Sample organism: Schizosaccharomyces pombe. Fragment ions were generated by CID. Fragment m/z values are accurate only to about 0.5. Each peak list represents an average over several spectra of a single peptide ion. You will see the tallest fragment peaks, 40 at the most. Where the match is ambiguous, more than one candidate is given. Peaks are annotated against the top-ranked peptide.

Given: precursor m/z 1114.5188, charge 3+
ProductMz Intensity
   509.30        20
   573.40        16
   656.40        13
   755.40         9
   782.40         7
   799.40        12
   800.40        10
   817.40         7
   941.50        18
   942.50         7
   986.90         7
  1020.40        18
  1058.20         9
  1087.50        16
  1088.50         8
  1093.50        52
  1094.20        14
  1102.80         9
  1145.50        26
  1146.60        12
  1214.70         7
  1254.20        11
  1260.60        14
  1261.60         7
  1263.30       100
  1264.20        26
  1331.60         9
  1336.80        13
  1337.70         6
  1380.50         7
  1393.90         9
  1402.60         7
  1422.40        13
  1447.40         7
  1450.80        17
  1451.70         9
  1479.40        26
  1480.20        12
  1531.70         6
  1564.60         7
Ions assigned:
ion	m/z
y4	509.30
y10²⁺	573.40
y5	656.40
y6	755.40
b9-H2O	799.40
b9	817.40
y8	941.50
y8 iso1	942.50
y30³⁺	1058.20
y10	1145.50
y10 iso1	1146.60
y22²⁺	1214.70
y23-H2O²⁺	1254.20
y11	1260.60
y11 iso1	1261.60
y23²⁺	1263.30
y12	1331.60
y24²⁺	1336.80
y25²⁺	1393.90
y13	1402.60
y26²⁺	1422.40
y27²⁺	1450.80
y28²⁺	1479.40
y14	1531.70
b16	1564.60
Candidate: LGLTGGGNM[+15.9949]PGSEVYDFVEAADGFGEVFPQHK
Assignment confidence: high
Chemical formula: C149H217N37O49S | Share of listed intensity explained: 65% | Protein's organism: Schizosaccharomyces pombe | Residues whose order the peaks leave open: L1-G2, L3-T4, G11-D16, F17-V18, G23-F24, G25-E26, P29-K32